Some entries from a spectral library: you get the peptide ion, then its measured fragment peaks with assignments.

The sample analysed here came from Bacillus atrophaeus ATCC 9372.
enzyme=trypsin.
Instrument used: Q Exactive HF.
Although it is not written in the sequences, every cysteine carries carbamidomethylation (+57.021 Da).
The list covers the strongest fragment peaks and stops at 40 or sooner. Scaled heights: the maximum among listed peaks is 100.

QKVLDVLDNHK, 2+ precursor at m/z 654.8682
110.071  14 = imm(H) / 129.102  100 = y1-H2O / 147.113  34 = y1
173.079  14 / 239.150  38 = b2-H2O / 240.133  31 = b2-NH3
339.202  24 = b3-NH3 / 356.230  16 = b3 / 357.248  23
379.804  12 / 589.805  21 / 626.328  15 = y5
645.864  33 = precursor-H2O++ / 646.355  55 = precursor-NH3++ / 646.839  15
725.396  18 = y6 / 840.413  32 = y7 / 936.480  17 = y8-NH3
953.500  28 = y8 / 1050.499  41 / 1052.566  32 = y9
Conf.: 0.99

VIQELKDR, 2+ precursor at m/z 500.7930
71.678  10 / 72.082  29 = imm(V) / 74.536  8
76.945  9 / 77.548  9 / 83.324  8
84.081  14 = imm(K-NH3) / 84.291  9 / 86.097  80 = imm(L/I)
101.071  26 = imm(Q) / 104.053  26 / 129.102  23
137.916  10 / 146.880  9 / 165.419  10
175.118  57 = y1 / 185.165  100 = a2 / 213.158  23 = b2
267.115  14 / 360.916  16 / 378.922  11
385.710  36 = y6-H2O++ / 386.203  40 = y6-NH3++ / 394.714  25 = y6++
428.257  14 / 448.156  11 / 449.655  10
451.256  31 = y7++ / 459.209  26 / 463.215  12
468.213  54 / 478.229  50 / 482.711  11
531.325  28 = y4 / 660.367  25 = y5 / 746.122  9
771.396  19 = y6-NH3 / 788.419  71 = y6
Conf.: 0.99

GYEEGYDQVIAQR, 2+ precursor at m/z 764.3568
110.071  16 / 129.101  21 / 136.075  53 = imm(Y)
140.166  18 / 175.120  30 = y1 / 193.097  95 = a2
221.092  51 = b2 / 350.134  23 = b3 / 369.137  14
374.213  72 = y3 / 487.294  60 = y4 / 493.656  16
586.367  29 = y5 / 714.426  30 = y6 / 728.957  17
751.993  21 / 829.450  71 = y7 / 830.465  17
992.510  17 = y8 / 1049.536  100 = y9 / 1178.567  33 = y10
1354.177  16
Conf.: 0.99